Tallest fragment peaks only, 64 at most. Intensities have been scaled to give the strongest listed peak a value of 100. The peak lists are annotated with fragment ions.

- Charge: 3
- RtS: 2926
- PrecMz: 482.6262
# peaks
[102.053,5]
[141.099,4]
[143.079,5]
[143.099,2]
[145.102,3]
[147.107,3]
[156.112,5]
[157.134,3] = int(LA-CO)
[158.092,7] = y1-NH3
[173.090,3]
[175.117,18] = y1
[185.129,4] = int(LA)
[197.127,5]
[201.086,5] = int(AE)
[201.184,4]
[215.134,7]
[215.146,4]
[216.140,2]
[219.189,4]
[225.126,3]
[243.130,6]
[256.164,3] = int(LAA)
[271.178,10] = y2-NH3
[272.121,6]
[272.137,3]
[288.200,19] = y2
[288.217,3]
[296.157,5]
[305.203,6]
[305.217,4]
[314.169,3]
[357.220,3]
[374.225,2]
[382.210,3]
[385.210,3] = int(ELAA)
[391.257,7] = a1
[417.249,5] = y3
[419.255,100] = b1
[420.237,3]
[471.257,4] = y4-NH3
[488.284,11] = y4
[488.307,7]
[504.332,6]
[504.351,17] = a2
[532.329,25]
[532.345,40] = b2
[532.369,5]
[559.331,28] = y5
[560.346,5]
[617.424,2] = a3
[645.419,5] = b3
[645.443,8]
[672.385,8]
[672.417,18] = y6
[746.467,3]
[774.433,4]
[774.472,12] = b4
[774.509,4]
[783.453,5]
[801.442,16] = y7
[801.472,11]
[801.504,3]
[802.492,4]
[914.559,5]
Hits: {"(itraq8)-NILELAAELR": "confident"}
Modified residues: an iTRAQ 8-plex tag on the N-terminus
Matched intensity: 62%
Bond coverage: 9 of 9
Precursor neutral mass: 1444.857 Da

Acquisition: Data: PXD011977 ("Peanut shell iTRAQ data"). The specimen is from Arachis hypogaea. Recorded for this sample: run type: fraction series; material: shell; extract: high-pH reversed-phase peptide fraction; itraq channels: mixed treatment conditions. The protease here was trypsin. The data come from TripleTOF 5600.